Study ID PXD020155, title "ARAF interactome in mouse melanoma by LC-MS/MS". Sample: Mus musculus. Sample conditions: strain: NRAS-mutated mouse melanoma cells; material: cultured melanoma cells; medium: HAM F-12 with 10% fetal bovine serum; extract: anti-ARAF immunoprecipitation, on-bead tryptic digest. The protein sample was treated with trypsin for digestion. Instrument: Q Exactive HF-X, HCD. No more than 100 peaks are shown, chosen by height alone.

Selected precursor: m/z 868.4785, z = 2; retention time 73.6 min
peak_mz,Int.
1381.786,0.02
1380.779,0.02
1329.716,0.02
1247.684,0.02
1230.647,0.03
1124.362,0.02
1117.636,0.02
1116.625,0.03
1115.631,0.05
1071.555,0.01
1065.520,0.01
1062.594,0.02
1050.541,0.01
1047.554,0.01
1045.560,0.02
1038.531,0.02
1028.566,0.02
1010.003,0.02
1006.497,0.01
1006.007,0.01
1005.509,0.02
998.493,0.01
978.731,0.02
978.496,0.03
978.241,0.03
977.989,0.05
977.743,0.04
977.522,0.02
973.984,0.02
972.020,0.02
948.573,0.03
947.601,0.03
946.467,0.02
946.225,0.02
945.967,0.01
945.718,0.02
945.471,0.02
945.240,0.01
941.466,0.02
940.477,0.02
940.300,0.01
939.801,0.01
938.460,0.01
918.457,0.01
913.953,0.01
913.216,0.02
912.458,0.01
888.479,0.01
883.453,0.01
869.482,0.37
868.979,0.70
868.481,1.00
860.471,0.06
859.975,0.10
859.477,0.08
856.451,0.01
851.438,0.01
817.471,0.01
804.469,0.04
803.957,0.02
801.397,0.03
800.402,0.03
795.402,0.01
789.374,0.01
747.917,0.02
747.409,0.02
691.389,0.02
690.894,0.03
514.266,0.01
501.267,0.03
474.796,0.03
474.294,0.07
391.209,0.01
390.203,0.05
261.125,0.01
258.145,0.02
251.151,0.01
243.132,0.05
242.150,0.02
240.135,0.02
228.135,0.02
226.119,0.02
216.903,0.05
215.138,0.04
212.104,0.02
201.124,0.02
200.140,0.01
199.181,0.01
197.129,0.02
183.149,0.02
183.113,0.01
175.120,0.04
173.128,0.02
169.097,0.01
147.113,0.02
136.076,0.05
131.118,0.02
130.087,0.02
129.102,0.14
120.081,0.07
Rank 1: ELFVNADLYIVAGRR (confident)
PTMs: none
Precursor error: +0.4 ppm
Cleavages seen: 8 of 14
From protein: ATP-binding cassette sub-family F member 1 (Abcf1, Q6P542)
Ions assigned:
mz,ion
120.081,Imm-F
136.076,Imm-Y
175.120,y1
215.138,a2
228.135,internal VAG
243.132,b2
390.203,b3
391.209,b3 M+1
474.294,y8++
474.796,y8++ M+1
747.409,y13++
747.917,y13++ M+1
789.374,b7
803.957,y14++
817.471,y7-NH3
859.477,parent-H2O++
859.975,parent-NH3++
860.471,parent-NH3++ M+1
868.481,parent++
868.979,parent++ M+1
869.482,parent++ M+2
1045.560,y9-NH3
1062.594,y9
1065.520,b9
1115.631,y10-H2O
1116.625,y10-H2O M+1
1117.636,y10-H2O M+2
1230.647,y11-NH3
1247.684,y11
1329.716,y12-NH3